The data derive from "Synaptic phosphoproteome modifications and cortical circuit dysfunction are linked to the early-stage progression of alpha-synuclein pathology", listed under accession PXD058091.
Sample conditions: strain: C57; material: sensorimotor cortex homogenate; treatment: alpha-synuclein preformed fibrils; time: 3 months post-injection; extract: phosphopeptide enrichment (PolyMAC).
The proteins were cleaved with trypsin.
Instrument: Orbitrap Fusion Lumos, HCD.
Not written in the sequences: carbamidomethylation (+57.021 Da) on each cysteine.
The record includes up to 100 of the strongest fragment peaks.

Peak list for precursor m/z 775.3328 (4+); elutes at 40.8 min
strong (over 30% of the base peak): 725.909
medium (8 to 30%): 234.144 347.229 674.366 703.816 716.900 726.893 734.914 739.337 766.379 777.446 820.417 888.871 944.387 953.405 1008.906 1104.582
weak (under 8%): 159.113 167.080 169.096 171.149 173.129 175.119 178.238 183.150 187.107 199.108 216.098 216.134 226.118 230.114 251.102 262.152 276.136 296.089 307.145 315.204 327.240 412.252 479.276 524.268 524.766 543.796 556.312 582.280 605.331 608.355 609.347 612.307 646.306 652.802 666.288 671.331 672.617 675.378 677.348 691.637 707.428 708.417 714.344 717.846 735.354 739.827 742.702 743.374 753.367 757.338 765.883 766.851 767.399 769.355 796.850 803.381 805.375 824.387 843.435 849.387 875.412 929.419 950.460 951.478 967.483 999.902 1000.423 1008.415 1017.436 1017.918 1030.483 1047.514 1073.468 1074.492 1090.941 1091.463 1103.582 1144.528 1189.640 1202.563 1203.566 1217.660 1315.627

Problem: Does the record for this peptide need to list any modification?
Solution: Yes. Modification list: phosphorylation on S11.

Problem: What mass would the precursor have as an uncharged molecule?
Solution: Neutral mass: 3097.302 Da; formula: (m/z − 1.00728) × 4.

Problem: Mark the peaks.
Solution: y3 (315.204), y4 (412.252), y6 (556.312), y7 (671.331), y10 (1047.514), y10^2 (524.268), y12^2 (646.306), y13^2 (703.816), y14^2 (739.337), y15^2 (796.850), b3 (327.240), b5 (605.331), b7 (820.417), b8 (967.483), y10-17 (1030.483), y11-18 (1144.528), y17-98^2 (888.871), y18-98^2 (953.405), y19-98^2 (1017.436), y20-98^2 (1090.941), b7-17 (803.381), b8-17 (950.460)

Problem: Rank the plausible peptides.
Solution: KVVDYSQFQES(+79.97)DDADEDYGRDSGPPAK
Confidence: 0.99

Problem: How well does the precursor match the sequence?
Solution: Theoretical m/z = 775.3279, thus error = +6.3 ppm.

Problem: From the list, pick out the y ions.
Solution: y3, y4, y6, y7, y10, y12, y13, y14 and y15.

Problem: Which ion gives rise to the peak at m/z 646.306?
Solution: Assignment for m/z 646.306: y12^2, i.e. the last 12 residues (EDYGRDSGPPAK), charge 2+.